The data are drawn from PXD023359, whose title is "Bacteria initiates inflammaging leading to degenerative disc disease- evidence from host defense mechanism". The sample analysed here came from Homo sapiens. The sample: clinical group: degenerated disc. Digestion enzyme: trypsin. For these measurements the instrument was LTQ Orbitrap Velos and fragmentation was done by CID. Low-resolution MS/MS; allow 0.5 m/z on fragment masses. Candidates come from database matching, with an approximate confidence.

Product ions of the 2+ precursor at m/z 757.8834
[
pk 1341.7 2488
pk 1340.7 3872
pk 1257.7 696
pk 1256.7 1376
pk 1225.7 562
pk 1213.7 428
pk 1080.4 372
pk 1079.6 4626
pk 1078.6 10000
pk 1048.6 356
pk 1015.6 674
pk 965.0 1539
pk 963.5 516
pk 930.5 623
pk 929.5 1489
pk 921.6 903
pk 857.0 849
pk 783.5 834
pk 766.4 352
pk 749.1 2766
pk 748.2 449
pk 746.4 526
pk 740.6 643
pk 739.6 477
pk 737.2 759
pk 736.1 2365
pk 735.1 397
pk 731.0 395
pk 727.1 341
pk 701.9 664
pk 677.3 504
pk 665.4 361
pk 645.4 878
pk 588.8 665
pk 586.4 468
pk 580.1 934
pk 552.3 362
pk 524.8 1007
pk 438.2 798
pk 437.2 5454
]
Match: [Carbamidomethyl]-AISTRYTLDFDR, probability 70%
Marked peaks:
1078.6,b9
437.2,y3
1079.6,b9 M+1
1340.7,b11
749.1,precursor-H2O++
1341.7,b11 M+1
929.5,y7
1256.7,y10-NH3
438.2,y3 M+1
1257.7,y10-NH3 M+1
930.5,y7 M+1
1225.7,b10
963.5,b8
586.4,b5
552.3,y4
665.4,y5
766.4,y6